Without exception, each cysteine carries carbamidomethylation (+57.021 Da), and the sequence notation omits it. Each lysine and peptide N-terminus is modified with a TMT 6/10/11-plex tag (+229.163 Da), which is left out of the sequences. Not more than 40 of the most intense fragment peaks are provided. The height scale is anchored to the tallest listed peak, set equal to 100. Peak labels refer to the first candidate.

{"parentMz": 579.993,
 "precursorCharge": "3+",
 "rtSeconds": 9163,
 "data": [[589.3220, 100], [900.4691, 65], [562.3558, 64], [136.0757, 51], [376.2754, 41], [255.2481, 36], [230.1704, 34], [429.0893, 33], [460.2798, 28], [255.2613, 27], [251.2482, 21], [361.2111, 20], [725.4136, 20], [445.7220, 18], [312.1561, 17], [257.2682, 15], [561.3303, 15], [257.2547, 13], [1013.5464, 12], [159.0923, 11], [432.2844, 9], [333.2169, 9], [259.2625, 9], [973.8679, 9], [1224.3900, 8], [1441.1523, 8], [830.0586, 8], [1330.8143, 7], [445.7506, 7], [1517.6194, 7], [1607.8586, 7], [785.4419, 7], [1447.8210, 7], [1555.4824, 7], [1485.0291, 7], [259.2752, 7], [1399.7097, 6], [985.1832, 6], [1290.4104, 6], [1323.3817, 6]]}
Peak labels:
y1 +K 376.28
y2 +W 562.36
y3 +Y 725.41
b1 +M 361.21
b2 +V 460.28
b3 +E 589.32
b5 +PV 785.44
b6 +D 900.47
b7 +L 1013.55
a1 333.22
a2 432.28
a3 561.33
internal-PVD 312.16
imm. Y 136.08
imm. W 159.09
intact tag 230.17
Call: MVEPVDLYWK, 0.99
Theoretical neutral mass: 1736.9577 Da
Matched intensity: 64%
Source protein: Methanethiol oxidase (A0A3Q2CXJ8)
Position in protein: 120-129
Neutral mass: 1736.957 Da
Order not fixed by the main ion series: P4-V5

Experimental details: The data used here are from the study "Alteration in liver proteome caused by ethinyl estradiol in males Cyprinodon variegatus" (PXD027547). Sample species: Cyprinodon variegatus. Conditions of this sample: run type: fraction series; material: liver; sex: male; TMT mix: 5 ethinyl estradiol 100 ng/L pools and 5 solvent control (DMSO) pools; time: 7 days exposure. The proteins underwent trypsin digestion. The mass spectrometer was LTQ Orbitrap Elite.